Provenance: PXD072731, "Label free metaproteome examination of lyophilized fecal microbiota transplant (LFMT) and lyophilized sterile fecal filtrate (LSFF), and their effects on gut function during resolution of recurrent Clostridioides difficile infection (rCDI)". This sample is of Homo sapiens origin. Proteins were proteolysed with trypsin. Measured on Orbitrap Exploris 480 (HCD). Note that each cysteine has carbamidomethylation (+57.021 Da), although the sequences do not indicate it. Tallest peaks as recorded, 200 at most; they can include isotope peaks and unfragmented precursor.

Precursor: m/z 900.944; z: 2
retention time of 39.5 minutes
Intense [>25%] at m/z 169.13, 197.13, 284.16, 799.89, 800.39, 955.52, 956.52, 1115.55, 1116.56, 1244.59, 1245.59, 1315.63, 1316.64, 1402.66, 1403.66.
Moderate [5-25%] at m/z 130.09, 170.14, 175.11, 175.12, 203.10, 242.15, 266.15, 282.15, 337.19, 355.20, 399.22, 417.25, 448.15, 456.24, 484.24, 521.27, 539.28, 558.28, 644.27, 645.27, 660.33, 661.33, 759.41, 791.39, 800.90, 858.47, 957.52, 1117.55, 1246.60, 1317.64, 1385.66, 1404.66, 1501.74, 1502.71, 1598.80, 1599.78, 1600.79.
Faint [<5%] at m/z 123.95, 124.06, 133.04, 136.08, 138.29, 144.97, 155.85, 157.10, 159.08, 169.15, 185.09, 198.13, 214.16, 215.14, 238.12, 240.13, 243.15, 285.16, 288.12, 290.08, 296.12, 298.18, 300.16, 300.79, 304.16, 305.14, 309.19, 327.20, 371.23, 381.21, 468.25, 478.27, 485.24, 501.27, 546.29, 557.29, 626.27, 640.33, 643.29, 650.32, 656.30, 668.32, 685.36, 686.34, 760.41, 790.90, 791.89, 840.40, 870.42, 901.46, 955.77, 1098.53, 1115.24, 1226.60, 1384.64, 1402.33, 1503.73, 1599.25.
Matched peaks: imm. C(cam) (133.04); internal-SA (159.08); internal-PV-CO (169.13); internal-PV-CO 13C (170.14); a2 (175.11); y1 (175.12); b2-H2O (185.09); internal-PV (197.13); internal-PV 13C (198.13); b2 (203.10); internal-PVS-H2O (266.15); b3-H2O (282.15); internal-PVS (284.16); internal-PVS 13C (285.16); internal-SAE (288.12); internal-EC (290.08); internal-TPV (298.18); b3 (300.16); y2 (304.16); internal-PVSA (355.20); b4-H2O (381.21); b4 (399.22); y3 (417.25); internal-SAEC (448.15); internal-VNEL (456.24); b5-H2O (468.25); y8²⁺ (478.27); internal-PVSAE (484.24); internal-PVSAE 13C (485.24); b6-H2O (539.28); y4 (546.29); b6 (557.29); y9²⁺ (558.28); internal-PVSAEC (644.27); internal-PVSAEC 13C (645.27); y5 (660.33); y5 13C (661.33); b7-H2O (668.32); b7 (686.34); y6 (759.41); y6 13C (760.41); y14-H2O²⁺ (790.90); y14-NH3²⁺ (791.39); y14-NH3²⁺ 13C (791.89); y14²⁺ (799.89); y14²⁺ 13C (800.39); y14²⁺ 13C2 (800.90); y7 (858.47); y8 (955.52); y8 13C (956.52); y8 13C2 (957.52); y9-NH3 (1098.53); y9 (1115.55); y9 13C (1116.56); y9 13C2 (1117.55); y10 (1244.59); y10 13C (1245.59); y10 13C2 (1246.60); y11 (1315.63); y11 13C (1316.64); y11 13C2 (1317.64); b13 (1384.64); y12 (1402.66); y12 13C (1403.66); y12 13C2 (1404.66); y13 (1501.74); y14 (1598.80)
Best match: TTPVSAECPVVNELER, probability 0.99
Formula: C75H125N21O28S | Theoretical neutral mass: 1799.8724 Da | Backbone bonds with an ion: 14 of 15 | Measured neutral mass: 1799.873 Da | Order not fixed by the main ion series: none